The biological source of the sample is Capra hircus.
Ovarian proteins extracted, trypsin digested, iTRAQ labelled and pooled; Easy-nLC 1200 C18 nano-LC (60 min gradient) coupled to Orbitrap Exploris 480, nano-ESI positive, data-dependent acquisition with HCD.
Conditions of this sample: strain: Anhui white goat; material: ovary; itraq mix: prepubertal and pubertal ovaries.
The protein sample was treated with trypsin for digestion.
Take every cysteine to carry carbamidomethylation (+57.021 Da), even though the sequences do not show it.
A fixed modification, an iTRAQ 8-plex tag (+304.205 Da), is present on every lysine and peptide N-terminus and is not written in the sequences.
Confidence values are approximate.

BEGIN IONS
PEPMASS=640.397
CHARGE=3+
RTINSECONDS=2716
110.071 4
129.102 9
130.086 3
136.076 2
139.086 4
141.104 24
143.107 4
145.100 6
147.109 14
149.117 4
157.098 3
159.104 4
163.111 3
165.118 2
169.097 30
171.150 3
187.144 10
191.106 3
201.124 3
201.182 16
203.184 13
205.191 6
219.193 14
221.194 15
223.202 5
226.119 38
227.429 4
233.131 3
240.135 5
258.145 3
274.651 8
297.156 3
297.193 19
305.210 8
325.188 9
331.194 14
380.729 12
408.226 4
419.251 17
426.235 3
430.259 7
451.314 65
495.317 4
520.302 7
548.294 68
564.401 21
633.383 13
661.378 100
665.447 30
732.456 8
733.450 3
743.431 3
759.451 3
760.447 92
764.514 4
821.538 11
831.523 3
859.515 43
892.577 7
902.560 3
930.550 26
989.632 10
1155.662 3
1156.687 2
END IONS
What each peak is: internal-GV-CO 129.102 | internal-GV 157.098 | internal-AP 169.097 | internal-VT 201.124 | internal-PAG 226.119 | internal-APA 240.135 | internal-GVT 258.145 | internal-APAG 297.156 | whole tag 305.210 | internal-PAGV 325.188 | b1 419.251 | internal-PAGVT 426.235 | y1 451.314 | y7^2+ 495.317 | a2 520.302 | b2 548.294 | y2 564.401 | a3 633.383 | b3 661.378 | y3 665.447 | a4 732.456 | b4 760.447 | y4 764.514 | y5 821.538 | a5 831.523 | b5 859.515 | y6 892.577 | a6 902.560 | b6 930.550 | y7 989.632 | b9 1155.662
Suggested sequence: NELVVAPAGVTLK
Confidence: confident
PTMs: only the fixed ones
Measured neutral mass: 1918.169 Da